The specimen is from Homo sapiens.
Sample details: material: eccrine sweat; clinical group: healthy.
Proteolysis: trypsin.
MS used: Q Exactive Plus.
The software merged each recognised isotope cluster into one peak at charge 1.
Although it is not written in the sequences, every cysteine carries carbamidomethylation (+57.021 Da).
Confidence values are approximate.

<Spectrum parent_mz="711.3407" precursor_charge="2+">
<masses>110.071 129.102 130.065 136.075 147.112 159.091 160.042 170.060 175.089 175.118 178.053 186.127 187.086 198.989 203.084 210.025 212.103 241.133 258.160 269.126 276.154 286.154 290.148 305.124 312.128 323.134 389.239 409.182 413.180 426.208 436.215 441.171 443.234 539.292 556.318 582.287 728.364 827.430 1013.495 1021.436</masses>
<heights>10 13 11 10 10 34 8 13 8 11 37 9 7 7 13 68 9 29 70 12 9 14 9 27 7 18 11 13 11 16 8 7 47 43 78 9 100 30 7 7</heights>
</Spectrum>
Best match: AMVVDKDFPEDR (90%)
Modifications: none; Calculated mass: 1420.6657 Da; Precursor error: +0.8 ppm; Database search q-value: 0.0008; Neutral mass: 1420.667 Da; Residues the ladder does not order: A1-M2, V3-E10
Annotation: 175.089 a2; 175.118 y1; 203.084 b2; 290.148 y2